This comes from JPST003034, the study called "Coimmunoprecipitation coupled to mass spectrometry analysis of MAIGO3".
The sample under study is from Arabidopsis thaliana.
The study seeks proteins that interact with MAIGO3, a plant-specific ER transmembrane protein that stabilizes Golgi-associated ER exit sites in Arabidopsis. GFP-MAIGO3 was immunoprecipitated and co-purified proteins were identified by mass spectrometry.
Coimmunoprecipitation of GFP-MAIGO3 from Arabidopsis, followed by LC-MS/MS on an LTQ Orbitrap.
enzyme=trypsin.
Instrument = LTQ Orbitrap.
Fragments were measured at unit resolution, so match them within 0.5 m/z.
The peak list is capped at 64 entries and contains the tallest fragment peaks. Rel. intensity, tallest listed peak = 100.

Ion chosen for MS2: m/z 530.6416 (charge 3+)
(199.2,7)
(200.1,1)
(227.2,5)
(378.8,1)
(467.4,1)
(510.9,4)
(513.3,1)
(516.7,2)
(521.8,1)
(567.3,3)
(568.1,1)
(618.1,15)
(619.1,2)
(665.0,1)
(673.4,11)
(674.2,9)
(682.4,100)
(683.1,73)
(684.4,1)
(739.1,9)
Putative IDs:
#1 LIETLSTESILSKR | very likely
Modifications: none | Elemental formula: C69H124N18O24 | Bonds covered: 5 of 13 | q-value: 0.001 | Measured neutral mass: 1588.903 Da | Order not shown by the fragments: S6-R14
Identified fragments: 199.2 (a2), 227.2 (b2), 510.9 (y9++), 567.3 (y10++), 618.1 (y11++), 673.4 (y12-H2O++), 682.4 (y12++), 739.1 (y13++)